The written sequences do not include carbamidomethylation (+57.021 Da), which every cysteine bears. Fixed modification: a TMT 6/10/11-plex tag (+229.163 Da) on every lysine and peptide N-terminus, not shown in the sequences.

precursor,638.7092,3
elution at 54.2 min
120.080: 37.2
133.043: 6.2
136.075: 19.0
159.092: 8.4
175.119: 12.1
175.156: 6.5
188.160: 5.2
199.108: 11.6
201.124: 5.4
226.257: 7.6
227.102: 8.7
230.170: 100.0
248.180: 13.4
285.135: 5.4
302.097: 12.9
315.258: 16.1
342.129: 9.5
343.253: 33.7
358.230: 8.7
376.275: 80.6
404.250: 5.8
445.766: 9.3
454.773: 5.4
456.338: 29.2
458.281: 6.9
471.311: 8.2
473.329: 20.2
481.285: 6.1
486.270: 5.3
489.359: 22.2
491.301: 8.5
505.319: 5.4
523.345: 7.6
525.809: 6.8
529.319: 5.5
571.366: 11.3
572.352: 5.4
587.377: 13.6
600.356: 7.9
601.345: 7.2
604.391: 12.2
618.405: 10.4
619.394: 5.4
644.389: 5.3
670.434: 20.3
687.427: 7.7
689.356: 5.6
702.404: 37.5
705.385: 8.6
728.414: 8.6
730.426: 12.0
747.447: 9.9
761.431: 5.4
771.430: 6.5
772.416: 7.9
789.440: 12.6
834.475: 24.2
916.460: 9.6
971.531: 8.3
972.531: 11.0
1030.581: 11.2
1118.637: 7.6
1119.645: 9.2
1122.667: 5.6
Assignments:
376.275  y1 +K
491.301  y2 +D
604.391  y3 +L
343.253  b1 +L
458.281  b2 +D
571.366  b3 +L
670.434  b4 +V
404.250  b5++ +H
454.773  b6++ +T
525.809  b8++ +AA
687.427  y4-CH4SO
445.766  b6-H2O++
481.285  b7-H2O++
315.258  a1
230.170  tag ion
Assignment: LDLVHTAALM[Oxidation]LDK
Estimated confidence: almost certain
Other candidates: nothing close
PTMs: oxidation on M10 | Molecular formula: C80[13C]8H150N18[15N]2O24S | Calculated monoisotopic mass: 1913.1062 Da | Precursor mass error: -0.2 ppm | Matched intensity: 38% | Bond coverage: 10 of 12 | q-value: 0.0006 | Protein: U5 small nuclear ribonucleoprotein 200 kDa helicase (SNRNP200, O75643) | Species: Homo sapiens | Observed mass: 1913.106 Da | Order not shown by the fragments: L9-M10

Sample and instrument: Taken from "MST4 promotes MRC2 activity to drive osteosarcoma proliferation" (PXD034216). The sample material stems from Homo sapiens. Conditions of this sample: strain: SaOS-2; material: osteosarcoma cells; tmt mix: MST4 overexpression and empty vector control, three replicates each. Digestion protease: trypsin. Fragmentation was carried out by HCD, with Orbitrap Fusion as the instrument.